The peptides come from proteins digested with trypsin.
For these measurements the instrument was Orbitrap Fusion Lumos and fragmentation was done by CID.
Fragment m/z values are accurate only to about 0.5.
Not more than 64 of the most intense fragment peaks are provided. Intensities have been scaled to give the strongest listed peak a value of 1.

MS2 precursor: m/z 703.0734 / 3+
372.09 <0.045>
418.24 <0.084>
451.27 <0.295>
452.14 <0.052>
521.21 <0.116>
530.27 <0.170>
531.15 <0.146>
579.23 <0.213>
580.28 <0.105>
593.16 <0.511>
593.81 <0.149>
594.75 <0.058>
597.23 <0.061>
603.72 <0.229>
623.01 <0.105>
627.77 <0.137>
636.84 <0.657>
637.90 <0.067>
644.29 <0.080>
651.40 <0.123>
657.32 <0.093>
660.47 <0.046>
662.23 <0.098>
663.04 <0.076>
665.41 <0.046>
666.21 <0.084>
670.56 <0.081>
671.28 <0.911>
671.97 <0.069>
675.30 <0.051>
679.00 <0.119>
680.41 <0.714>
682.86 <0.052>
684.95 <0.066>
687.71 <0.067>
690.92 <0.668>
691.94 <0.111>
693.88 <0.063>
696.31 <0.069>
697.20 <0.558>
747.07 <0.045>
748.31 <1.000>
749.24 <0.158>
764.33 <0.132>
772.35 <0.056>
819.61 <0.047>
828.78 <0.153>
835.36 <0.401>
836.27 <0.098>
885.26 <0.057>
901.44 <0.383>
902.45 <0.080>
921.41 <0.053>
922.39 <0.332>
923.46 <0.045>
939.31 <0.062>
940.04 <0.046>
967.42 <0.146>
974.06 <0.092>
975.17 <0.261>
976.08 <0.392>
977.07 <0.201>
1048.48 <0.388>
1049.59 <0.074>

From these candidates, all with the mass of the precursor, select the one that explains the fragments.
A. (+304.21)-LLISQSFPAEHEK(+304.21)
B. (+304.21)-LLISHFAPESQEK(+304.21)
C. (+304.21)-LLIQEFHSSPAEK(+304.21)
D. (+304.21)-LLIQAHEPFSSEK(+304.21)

Choice C ((+304.21)-LLIQEFHSSPAEK(+304.21)).

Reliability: confident, 99%
Assigned peaks: y4 (748.31), b9-H2O^2+ (671.28), b9^2+ (680.41), b8^2+ (636.84), p-H2O^3+ (697.20), b7^2+ (593.16), y5 (835.36), b6 (1048.48), b5 (901.44), y6 (922.39), y1 (451.27), y8^2+ (603.72), y7^2+ (530.27), y4 13C (749.24), b12^2+ (828.78), b8-H2O^2+ (627.77), b11^2+ (764.33), y3 (651.40), y7-H2O^2+ (521.21), y2 (580.28), y5 13C (836.27), b1 or y5^2+ (418.24), b5 13C (902.45), b3 (644.29), b6 13C (1049.59), b4 (772.35), y1 13C (452.14), y6 13C (923.46)